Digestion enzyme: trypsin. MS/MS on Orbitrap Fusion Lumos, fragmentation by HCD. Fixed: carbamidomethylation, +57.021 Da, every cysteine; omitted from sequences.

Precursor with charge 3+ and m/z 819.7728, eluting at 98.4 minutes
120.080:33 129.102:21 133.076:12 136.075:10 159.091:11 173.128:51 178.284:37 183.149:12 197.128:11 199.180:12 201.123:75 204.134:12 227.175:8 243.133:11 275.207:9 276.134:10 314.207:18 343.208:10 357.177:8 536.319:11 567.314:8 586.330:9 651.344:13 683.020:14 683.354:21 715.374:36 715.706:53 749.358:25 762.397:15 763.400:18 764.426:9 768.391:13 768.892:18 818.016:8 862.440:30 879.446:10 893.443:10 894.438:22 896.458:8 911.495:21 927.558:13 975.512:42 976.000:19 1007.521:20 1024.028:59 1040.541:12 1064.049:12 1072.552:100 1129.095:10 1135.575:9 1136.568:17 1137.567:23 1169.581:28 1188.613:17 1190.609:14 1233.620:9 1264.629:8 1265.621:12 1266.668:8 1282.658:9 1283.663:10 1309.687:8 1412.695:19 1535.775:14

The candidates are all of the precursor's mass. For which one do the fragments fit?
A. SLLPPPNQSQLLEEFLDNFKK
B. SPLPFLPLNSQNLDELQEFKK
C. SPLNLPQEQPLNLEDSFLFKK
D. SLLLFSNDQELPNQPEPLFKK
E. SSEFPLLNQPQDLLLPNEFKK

A, peptide SLLPPPNQSQLLEEFLDNFKK. The b and y ion matches total 13 for A, 1 for B, 3 for C, 5 for D and 1 for E.

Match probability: 99%
What each peak is:
imm F: 120.080
y1-H2O: 129.102
a2: 173.128
int(LL-CO): 199.180
b2: 201.123
int(LL): 227.175
int(LE): 243.133
y2: 275.207
b3: 314.207
y4: 536.319
y5: 651.344
y18^3+: 715.374
y18^3+ isotope: 715.706
y6: 764.426
y7: 911.495
y17^2+: 1024.028
y8: 1040.541
y18-NH3^2+: 1064.049
y18^2+: 1072.552
y19^2+: 1129.095
y9: 1169.581
y10: 1282.658
y10 isotope: 1283.663